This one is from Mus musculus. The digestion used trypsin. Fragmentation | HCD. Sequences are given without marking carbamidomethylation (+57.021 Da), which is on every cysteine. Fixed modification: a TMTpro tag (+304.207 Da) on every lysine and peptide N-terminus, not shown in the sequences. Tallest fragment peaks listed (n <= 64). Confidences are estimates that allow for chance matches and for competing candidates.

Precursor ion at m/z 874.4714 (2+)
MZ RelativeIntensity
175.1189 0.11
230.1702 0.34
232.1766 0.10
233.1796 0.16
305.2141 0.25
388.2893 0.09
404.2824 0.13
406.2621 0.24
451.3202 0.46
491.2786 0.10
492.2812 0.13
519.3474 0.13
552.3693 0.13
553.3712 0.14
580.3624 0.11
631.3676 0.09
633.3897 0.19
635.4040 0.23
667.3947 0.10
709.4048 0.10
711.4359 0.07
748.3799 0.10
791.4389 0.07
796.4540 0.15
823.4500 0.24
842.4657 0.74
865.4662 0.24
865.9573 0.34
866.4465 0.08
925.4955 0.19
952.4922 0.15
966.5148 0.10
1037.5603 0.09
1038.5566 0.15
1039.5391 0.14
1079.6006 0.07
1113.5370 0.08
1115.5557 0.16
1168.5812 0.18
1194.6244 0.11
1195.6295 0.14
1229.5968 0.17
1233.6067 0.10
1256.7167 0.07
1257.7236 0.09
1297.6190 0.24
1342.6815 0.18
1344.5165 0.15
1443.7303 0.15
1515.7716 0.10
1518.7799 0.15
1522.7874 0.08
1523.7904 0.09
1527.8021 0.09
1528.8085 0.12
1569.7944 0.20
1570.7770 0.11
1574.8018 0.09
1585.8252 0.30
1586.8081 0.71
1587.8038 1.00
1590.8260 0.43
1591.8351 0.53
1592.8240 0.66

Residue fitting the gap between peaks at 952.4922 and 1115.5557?
Spacing 163.0635 -> tyrosine (Y), residue mass 163.0633.

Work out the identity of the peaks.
[(451.3202, "y1 +K"), (580.3624, "y2 +E"), (709.4048, "y3 +E"), (823.4500, "y4 +N"), (952.4922, "y5 +E"), (1115.5557, "y6 +Y"), (1229.5968, "y7 +N"), (1342.6815, "y8 +L"), (406.2621, "b1 +T"), (519.3474, "b2 +L"), (633.3897, "b3 +N"), (796.4540, "b4 +Y"), (925.4955, "b5 +E"), (1039.5391, "b6 +N"), (1168.5812, "b7 +E"), (1297.6190, "b8 +E"), (865.4662, "precursor-18^2"), (865.9573, "precursor-17^2"), (305.2141, "whole tag")]

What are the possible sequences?
TLNYENEEK, near certain, 99%

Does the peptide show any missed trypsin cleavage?
None.

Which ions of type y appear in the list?
y1, y2, y3, y4, y5, y6, y7 and y8.